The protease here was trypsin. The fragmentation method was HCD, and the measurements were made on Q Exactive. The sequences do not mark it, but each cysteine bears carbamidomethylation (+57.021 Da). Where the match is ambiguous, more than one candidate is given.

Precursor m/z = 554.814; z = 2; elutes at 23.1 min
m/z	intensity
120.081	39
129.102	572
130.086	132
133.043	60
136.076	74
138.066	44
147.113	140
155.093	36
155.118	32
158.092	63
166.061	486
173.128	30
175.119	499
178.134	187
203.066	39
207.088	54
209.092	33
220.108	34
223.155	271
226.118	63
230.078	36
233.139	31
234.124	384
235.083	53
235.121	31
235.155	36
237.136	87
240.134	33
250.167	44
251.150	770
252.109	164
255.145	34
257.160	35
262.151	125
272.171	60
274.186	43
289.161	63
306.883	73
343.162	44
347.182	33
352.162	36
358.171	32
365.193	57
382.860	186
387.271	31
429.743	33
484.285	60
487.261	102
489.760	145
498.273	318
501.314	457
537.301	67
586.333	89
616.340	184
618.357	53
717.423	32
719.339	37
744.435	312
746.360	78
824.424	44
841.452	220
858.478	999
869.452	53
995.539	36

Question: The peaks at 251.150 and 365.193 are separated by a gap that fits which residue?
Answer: The separation is 114.043, consistent with asparagine (N) at residue mass 114.043.

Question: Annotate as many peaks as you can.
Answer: y1-NH3+ (158.092) | y1+ (175.119) | a2+ (223.155) | int. DN (230.078) | b2-H2O+ (233.139) | b2+ (251.150) | int. HN (252.109) | y2-NH3+ (257.160) | y2+ (274.186) | int. DNL (343.162) | b3-H2O+ (347.182) | int. NKD (358.171) | b3+ (365.193) | y3+ (387.271) | y7++ (429.743) | y4-NH3+ (484.285) | y8-NH3++ (489.760) | y8++ (498.273) | y4+ (501.314) | y5+ (616.340) | y6+ (744.435) | y7-NH3+ (841.452) | y7+ (858.478) | y8+ (995.539)

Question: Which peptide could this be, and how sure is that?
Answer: {"LHNKDNLVR": "near certain"}